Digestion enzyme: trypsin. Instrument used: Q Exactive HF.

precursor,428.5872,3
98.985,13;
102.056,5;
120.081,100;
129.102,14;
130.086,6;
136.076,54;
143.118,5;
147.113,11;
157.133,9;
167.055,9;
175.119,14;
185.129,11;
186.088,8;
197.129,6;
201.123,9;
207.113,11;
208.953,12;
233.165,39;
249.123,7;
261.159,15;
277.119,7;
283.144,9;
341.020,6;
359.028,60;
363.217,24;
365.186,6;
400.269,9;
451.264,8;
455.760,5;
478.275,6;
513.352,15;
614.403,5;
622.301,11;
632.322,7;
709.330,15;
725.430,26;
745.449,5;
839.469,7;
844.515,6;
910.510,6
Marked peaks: y1 175.119, y3 400.269, y4 513.352, y6 725.430, y6²⁺ 363.217, y7 839.469, y8 910.510, y8²⁺ 455.760, b2 261.159, a2 233.165, internal LA-CO 157.133, internal LA 185.129, internal AN 186.088, immonium F 120.081
Likeliest peptide: LFLANPDLPKR [99%]
Modifications: none | Mass error: +0.0 ppm | Cleavages seen: 7 of 10 | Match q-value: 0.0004